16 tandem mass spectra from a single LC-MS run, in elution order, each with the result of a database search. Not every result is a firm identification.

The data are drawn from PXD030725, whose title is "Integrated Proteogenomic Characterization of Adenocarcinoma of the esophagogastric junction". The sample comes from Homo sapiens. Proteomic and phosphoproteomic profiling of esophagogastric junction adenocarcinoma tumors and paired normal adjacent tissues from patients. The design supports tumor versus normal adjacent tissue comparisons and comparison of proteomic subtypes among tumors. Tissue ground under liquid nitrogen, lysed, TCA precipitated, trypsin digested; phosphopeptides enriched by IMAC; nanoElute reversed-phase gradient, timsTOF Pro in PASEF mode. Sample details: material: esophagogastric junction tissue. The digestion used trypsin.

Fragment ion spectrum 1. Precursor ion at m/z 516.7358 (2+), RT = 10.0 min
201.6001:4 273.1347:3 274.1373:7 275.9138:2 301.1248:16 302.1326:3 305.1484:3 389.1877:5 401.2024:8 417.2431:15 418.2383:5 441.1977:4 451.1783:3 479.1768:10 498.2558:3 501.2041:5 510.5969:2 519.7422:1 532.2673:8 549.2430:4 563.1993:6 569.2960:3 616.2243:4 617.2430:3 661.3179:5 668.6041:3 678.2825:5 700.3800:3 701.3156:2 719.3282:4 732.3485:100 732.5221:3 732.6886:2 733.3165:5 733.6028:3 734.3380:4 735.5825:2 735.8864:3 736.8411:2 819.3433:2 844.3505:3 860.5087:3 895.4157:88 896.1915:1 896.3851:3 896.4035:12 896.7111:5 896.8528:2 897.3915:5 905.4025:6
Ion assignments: 417.2431: y3+, 532.2673: y4+, 661.3179: y5+, 732.3485: y6+, 895.4157: y7+, 301.1248: b2+, 501.2041: b4+, 616.2243: b5+, 273.1347: a2+, 479.1768: int(YAED)
Call: HYAEDLER [99%]
Matched intensity: 63%
Measured neutral mass: 1031.457 Da

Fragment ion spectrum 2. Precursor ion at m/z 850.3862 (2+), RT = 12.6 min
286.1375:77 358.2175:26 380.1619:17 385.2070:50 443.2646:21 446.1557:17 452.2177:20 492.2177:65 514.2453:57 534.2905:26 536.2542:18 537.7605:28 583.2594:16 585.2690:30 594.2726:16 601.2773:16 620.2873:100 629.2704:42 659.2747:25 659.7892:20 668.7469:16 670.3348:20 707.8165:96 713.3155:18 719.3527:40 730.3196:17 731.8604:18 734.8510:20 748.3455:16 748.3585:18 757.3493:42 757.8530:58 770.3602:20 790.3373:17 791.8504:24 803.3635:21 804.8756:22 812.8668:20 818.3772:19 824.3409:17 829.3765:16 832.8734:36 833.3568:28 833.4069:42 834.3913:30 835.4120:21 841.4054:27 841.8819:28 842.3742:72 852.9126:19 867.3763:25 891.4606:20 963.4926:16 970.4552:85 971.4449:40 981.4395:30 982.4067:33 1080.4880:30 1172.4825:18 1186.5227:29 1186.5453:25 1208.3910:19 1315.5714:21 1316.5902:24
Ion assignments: 492.2177: y5+, 620.2873: y7+, 719.3527: y8+, 833.4069: y9+, 970.4552: y10+, 536.2542: y11++, 1186.5227: y12+, 1315.5714: y13+, 707.8165: y14++, 757.3493: y15++, 286.1375: b3+, 385.2070: b4+, 514.2453: b5+, 629.2704: b6+, 730.3196: b7+, 867.3763: b8+, 981.4395: b9+, 1080.4880: b10+, 748.3455: y15-H2O++, 812.8668: y16-H2O++, 601.2773: a6+, 841.8819: parent-NH3++, 757.8530: y15++ iso1
Call: GEVVEN(+0.98)THNVGAGGC(+57.02)AK [99%]
Matched intensity: 51%
Measured neutral mass: 1698.758 Da

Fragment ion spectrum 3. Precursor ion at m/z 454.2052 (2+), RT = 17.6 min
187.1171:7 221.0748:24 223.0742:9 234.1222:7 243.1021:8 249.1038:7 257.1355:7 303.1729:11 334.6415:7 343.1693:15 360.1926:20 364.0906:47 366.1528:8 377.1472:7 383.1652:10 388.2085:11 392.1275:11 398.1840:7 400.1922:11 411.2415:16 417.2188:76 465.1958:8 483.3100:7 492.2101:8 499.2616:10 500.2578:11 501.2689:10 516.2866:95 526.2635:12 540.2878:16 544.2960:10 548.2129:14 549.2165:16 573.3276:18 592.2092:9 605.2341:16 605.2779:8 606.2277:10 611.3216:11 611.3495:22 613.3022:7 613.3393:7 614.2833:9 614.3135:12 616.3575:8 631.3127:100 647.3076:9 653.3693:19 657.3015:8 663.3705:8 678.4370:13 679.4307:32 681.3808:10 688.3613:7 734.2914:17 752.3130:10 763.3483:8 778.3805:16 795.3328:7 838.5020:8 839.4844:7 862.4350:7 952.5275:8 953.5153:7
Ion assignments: no ion series assigned
Call: not identified
Measured neutral mass: 906.396 Da

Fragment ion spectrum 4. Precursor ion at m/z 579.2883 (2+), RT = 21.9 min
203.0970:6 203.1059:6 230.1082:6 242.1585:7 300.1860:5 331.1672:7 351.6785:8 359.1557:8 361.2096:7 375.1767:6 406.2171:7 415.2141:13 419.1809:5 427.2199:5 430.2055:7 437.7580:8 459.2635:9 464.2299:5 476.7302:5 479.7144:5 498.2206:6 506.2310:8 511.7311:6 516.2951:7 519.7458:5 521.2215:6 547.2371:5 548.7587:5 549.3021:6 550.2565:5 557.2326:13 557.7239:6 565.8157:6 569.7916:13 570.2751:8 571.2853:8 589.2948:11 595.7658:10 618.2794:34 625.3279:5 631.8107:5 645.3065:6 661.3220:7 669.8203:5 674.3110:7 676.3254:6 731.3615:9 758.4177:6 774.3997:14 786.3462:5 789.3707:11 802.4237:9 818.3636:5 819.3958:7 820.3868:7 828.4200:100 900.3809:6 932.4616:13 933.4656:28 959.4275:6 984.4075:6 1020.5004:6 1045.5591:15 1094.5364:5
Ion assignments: 547.2371: y4+, 618.2794: y5+, 731.3615: y6+, 828.4200: y7+, 427.2199: b4+, 203.1059: a2+, 570.2751: parent-H2O++
Call: TEVPLAEN(+0.98)QR [30%]; TEVPLAENQ(+0.98)R [25%]
Measured neutral mass: 1156.562 Da

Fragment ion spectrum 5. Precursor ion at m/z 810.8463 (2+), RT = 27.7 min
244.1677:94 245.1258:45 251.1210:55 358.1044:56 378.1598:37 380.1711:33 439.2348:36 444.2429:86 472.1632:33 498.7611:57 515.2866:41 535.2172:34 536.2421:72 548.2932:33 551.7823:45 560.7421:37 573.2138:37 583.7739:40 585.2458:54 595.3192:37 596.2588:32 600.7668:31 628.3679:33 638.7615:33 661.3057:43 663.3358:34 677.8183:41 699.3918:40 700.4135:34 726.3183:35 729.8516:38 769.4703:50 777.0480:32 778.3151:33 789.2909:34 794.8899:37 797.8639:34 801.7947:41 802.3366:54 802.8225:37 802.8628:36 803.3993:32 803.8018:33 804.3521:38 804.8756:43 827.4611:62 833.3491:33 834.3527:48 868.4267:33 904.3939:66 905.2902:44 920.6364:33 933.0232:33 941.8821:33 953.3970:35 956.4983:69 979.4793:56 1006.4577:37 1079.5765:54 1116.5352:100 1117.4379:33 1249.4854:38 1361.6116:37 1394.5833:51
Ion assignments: 244.1677: y2+, 444.2429: y4+, 515.2866: y5+, 628.3679: y6+, 699.3918: y7+, 827.4611: y8+, 956.4983: y9+, 1116.5352: y10+, 358.1044: b3-H2O+, 802.3366: parent-NH3++
Call: EMDEC(+57.02)EQALAAEPK [99%]
Matched intensity: 23%
Measured neutral mass: 1619.678 Da

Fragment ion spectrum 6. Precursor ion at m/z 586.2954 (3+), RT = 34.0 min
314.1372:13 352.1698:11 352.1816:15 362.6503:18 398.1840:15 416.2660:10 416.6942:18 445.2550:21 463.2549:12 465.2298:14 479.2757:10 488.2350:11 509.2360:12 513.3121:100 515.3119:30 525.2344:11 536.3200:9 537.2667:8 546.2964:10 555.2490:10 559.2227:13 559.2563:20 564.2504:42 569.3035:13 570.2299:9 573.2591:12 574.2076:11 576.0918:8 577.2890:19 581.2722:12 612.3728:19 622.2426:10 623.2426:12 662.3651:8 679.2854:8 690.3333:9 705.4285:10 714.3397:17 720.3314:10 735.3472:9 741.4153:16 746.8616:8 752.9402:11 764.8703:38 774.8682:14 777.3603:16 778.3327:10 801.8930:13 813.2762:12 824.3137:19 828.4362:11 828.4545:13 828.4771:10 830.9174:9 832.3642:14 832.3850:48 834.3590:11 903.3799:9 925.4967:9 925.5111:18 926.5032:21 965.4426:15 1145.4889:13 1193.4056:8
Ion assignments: 416.2660: y3+, 513.3121: y4+, 612.3728: y5+, 741.4153: y6+, 828.4545: y7+, 925.5111: y8+, 463.2549: y8++, 445.2550: b4+, 352.1698: b6++, 832.3850: b7+, 416.6942: b7++, 465.2298: b8++, 1145.4889: b10+, 573.2591: b10++, 735.3472: b13++, 764.8703: y13-H2O++, 564.2504: b10-H2O++, 622.2426: int(PHEEE)
Call: PLPHEEEPSEVPQLR [99%]
Matched intensity: 43%
Measured neutral mass: 1755.864 Da

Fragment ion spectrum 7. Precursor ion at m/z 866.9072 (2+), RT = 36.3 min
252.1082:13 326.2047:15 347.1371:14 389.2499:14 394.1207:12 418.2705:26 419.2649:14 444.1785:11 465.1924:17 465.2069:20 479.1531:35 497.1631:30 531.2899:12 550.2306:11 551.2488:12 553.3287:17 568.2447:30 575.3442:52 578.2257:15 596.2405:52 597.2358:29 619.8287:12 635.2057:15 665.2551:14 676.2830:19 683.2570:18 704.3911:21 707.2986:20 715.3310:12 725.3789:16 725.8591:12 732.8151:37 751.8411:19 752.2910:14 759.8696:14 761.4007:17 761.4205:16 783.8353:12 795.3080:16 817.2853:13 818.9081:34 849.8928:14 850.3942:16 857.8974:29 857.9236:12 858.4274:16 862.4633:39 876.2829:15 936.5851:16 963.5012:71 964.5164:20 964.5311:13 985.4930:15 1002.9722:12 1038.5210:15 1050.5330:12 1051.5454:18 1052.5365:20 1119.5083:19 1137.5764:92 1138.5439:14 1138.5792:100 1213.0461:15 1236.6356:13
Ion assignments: 389.2499: y3+, 575.3442: y5+, 704.3911: y6+, 761.4205: y7+, 862.4633: y8+, 963.5012: y9+, 1050.5330: y10+, 1137.5764: y11+, 1236.6356: y12+, 497.1631: b4+, 596.2405: b5+, 683.2570: b6+, 479.1531: b4-H2O+, 578.2257: b5-H2O+, 665.2551: b6-H2O+, 752.2910: b7-H2O+, 568.2447: a5+, 857.8974: parent-H2O++, 465.1924: int(DSYV), 1138.5792: y11+ iso1
Call: MDSYVSSTTGESVITR [99%]
Matched intensity: 49%
Measured neutral mass: 1731.800 Da

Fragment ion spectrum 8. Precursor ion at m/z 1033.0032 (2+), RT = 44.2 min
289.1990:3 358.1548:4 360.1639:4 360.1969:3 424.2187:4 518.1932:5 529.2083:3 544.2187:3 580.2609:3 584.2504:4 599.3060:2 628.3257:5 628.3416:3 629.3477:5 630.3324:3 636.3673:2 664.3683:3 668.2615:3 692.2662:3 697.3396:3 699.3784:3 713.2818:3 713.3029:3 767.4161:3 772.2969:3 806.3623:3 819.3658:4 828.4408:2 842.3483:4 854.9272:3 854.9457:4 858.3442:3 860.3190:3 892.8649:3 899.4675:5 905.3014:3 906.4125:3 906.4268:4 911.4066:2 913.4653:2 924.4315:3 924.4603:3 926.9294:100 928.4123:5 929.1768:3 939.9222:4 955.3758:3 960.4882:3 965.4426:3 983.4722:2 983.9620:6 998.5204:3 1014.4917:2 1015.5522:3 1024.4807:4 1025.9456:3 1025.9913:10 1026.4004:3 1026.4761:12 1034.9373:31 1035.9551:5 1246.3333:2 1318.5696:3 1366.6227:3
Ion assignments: 628.3416: y5+, 699.3784: y6+, 926.9294: y17++, 983.4722: y18++, 664.3683: b7+, 1366.6227: b13+, 518.1932: int(EMEQ)
Call: VLPPAGEMEQDAQAPDLQR [70%]
Measured neutral mass: 2063.992 Da

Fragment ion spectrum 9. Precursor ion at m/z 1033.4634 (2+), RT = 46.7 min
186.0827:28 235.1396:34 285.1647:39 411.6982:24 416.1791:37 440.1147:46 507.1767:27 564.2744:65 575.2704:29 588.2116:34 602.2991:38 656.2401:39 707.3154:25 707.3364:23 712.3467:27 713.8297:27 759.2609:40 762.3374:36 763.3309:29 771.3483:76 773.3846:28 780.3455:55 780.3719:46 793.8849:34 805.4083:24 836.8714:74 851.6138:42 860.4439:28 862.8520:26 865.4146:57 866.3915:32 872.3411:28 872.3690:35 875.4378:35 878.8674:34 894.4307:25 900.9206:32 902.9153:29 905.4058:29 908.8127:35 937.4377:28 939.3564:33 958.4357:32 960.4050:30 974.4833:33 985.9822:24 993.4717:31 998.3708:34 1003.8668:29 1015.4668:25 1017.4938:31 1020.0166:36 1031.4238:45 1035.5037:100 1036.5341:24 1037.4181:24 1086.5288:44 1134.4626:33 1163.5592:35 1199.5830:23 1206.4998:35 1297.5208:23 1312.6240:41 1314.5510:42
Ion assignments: 1031.4238: y8+, 707.3364: b7+, 865.4146: b9+, 1035.5037: b11+, 1312.6240: b13+, 602.2991: b6-H2O+, 1017.4938: b11-H2O+
Call: ITYGQGSGTAVYNNNMYVN [60%]
Measured neutral mass: 2064.912 Da

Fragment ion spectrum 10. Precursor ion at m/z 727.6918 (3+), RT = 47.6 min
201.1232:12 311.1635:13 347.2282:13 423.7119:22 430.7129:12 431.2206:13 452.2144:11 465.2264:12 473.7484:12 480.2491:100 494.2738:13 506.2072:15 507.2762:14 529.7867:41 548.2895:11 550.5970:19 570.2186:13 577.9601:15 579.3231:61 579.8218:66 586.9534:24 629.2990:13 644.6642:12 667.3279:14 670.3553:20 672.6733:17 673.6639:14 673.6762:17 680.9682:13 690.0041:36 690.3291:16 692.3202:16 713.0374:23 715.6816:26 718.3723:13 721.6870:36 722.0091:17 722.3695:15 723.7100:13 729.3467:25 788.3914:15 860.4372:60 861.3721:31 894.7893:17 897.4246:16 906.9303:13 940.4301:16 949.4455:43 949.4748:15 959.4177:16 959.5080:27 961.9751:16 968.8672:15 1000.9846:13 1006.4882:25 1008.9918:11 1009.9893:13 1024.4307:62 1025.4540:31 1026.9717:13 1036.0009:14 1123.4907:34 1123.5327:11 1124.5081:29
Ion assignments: 861.3721: y8+, 1024.4307: y9+, 1123.4907: y10+, 949.4455: y17++, 690.0041: y19+++, 860.4372: b8+, 959.5080: b9+, 480.2491: b9++, 529.7867: b10++, 579.3231: b11++, 718.3723: b13++, 897.4246: y16-NH3++, 940.4301: y17-H2O++, 721.6870: parent-H2O+++, 722.0091: parent-NH3+++, 579.8218: b11++ iso1
Call: LGISNHTHVVVYDGEHLGSF [90%]
Matched intensity: 46%
Measured neutral mass: 2180.054 Da

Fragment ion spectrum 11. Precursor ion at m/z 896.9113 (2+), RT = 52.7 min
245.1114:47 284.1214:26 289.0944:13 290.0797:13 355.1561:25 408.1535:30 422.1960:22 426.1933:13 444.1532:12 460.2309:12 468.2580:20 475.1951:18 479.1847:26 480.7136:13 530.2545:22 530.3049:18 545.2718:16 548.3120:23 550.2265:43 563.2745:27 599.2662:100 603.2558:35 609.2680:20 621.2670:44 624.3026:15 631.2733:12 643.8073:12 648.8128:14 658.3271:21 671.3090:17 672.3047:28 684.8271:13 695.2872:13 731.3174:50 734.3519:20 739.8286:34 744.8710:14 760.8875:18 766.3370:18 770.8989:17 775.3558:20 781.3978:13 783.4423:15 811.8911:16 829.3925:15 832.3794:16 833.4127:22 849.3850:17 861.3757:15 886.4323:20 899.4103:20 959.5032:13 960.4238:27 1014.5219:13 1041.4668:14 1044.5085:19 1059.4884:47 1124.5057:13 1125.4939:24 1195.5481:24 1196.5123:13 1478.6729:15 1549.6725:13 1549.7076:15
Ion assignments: 408.1535: y3+, 479.1847: y4+, 550.2265: y5+, 621.2670: y6+, 734.3519: y7+, 833.4127: y8+, 603.2558: b6+, 731.3174: b7+, 960.4238: b9+, 1059.4884: b10+, 289.0944: y2-H2O+, 290.0797: y2-NH3+, 1044.5085: y10-H2O+, 1041.4668: b10-H2O+
Call: TEDSGLQTQVIAAATQC(+57.02) [99%]
Matched intensity: 29%
Measured neutral mass: 1791.808 Da

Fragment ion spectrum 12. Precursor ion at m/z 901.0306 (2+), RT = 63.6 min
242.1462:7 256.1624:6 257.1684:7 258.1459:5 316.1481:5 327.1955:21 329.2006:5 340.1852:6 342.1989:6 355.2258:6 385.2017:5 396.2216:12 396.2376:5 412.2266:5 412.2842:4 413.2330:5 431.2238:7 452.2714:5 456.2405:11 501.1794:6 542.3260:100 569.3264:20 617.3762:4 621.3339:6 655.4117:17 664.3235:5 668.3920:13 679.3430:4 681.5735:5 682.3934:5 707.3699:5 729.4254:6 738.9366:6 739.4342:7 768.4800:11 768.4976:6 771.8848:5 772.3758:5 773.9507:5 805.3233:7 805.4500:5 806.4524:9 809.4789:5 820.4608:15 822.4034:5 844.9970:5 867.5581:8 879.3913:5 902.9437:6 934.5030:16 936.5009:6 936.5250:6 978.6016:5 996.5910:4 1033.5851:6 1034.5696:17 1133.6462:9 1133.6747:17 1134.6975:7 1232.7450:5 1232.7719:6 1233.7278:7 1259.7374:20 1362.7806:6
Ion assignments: 542.3260: y5+, 655.4117: y6+, 768.4976: y7+, 867.5581: y8+, 996.5910: y9+, 1133.6747: y10+, 1232.7450: y11+, 256.1624: b3+, 569.3264: b6+, 668.3920: b7+, 805.4500: b8+, 934.5030: b9+, 1033.5851: b10+, 1259.7374: b12+, 258.1459: y2-NH3+, 978.6016: y9-H2O+, 729.4254: y13-NH3++, 342.1989: int(IEV), 396.2216: int(PGLQ)
Call: IAAAIEVHEVLLPGLQK [99%]
Matched intensity: 48%
Measured neutral mass: 1800.047 Da

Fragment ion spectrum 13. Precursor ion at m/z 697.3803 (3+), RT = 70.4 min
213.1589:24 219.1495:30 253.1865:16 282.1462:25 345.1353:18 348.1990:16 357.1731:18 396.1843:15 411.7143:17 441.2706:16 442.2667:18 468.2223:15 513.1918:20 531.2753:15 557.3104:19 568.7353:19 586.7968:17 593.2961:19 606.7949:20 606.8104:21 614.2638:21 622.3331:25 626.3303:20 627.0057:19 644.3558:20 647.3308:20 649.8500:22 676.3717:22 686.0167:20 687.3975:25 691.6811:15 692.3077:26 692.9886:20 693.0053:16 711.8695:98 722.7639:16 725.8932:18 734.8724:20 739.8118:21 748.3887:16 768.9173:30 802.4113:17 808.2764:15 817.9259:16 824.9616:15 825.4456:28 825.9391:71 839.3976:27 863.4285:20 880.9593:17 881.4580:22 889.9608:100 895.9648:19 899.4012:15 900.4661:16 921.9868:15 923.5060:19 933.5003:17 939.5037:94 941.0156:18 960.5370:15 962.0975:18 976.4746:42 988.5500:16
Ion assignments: 282.1462: y5++, 676.3717: y6+, 976.4746: y9+, 606.8104: y11++, 711.8695: y13++, 825.4456: y15++, 889.9608: y16++, 939.5037: y17++, 213.1589: b2+, 441.2706: b4+, 880.9593: y16-H2O++, 881.4580: y16-NH3++, 348.1990: int(PLH), 357.1731: int(ENI)
Call: VIVENIPLHVNADLPSFGR [90%]
Matched intensity: 35%
Measured neutral mass: 2089.119 Da

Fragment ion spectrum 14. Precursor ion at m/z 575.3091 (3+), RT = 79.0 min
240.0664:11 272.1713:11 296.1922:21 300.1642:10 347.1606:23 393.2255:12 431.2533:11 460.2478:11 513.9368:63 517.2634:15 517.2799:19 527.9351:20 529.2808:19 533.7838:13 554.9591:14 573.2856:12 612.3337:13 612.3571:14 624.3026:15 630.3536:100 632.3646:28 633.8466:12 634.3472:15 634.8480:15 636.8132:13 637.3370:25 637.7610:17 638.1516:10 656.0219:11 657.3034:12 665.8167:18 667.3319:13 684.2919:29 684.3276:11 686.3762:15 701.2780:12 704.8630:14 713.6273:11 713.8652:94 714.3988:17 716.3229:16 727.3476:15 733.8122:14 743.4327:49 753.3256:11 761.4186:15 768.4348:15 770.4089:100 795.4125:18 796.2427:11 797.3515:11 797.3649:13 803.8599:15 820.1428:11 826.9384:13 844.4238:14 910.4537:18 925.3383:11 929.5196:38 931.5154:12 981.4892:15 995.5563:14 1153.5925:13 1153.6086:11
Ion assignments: 347.1606: y3+, 460.2478: y4+, 517.2799: y5+, 630.3536: y6+, 743.4327: y7+, 929.5196: y8+, 533.7838: y9++, 1153.6086: y10+, 633.8466: y11++, 713.8652: y12++, 770.4089: y13++, 513.9368: y13+++, 826.9384: y14++, 795.4125: b7+, 981.4892: b8+, 612.3571: y6-H2O+, 704.8630: y12-H2O++, 761.4186: y13-H2O++, 634.3472: y11++ iso1, 634.8480: y11++ iso2
Call: ALIC(+57.02)ISHWILGIGDR [99%]
Matched intensity: 50%
Measured neutral mass: 1722.905 Da

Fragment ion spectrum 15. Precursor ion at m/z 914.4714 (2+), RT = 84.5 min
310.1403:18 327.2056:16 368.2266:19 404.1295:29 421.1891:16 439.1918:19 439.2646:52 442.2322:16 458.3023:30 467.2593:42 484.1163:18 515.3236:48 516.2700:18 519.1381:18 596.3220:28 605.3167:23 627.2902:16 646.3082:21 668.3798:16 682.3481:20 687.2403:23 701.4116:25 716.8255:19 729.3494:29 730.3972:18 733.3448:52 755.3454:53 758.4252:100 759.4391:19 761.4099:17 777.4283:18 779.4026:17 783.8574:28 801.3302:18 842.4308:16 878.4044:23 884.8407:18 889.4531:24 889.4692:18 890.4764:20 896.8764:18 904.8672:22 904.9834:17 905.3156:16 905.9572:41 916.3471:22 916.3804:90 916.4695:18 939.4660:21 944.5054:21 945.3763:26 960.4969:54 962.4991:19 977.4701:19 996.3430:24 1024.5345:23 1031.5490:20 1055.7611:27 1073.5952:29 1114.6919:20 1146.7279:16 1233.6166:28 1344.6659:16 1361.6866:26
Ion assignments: 458.3023: y4+, 515.3236: y5+, 701.4116: y6+, 758.4252: y7+, 889.4692: y8+, 960.4969: y9+, 1073.5952: y10+, 1233.6166: y11+, 1361.6866: y12+, 467.2593: b5+, 755.3454: b7+, 939.4660: b9+, 1344.6659: y12-NH3+, 439.2646: a5+, 905.9572: parent-NH3++, 890.4764: y8+ iso1
Call: (+26.02)-LGNGVQC(+57.02)LAMGWGLLGR [85%]
Matched intensity: 36%
Measured neutral mass: 1826.928 Da

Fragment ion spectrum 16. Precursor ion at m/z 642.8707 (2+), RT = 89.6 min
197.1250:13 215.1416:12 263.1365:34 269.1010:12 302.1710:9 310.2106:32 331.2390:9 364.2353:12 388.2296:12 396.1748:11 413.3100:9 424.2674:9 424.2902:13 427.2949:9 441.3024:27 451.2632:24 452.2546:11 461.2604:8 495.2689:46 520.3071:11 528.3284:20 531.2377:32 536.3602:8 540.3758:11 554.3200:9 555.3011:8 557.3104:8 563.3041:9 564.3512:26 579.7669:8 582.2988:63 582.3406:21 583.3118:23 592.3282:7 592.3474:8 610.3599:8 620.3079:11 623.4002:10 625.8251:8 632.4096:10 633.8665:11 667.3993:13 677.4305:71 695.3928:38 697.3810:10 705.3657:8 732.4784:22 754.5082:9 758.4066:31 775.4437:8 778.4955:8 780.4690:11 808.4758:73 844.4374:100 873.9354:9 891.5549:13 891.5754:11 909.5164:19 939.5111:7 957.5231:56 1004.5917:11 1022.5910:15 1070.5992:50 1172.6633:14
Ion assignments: 263.1365: y2+, 531.2377: y4+, 844.4374: y7+, 957.5231: y8+, 1070.5992: y9+, 215.1416: b2+, 441.3024: b4+, 754.5082: b7+, 891.5754: b8+, 1022.5910: b9+, 939.5111: y8-H2O+, 197.1250: b2-H2O+, 310.2106: b3-H2O+, 623.4002: b6-H2O+, 1004.5917: b9-H2O+, 413.3100: a4+, 633.8665: parent-H2O++, 364.2353: int(LLH), 451.2632: int(SLLH)
Call: LTLLSLLHMPF [99%]
Matched intensity: 38%
Measured neutral mass: 1283.727 Da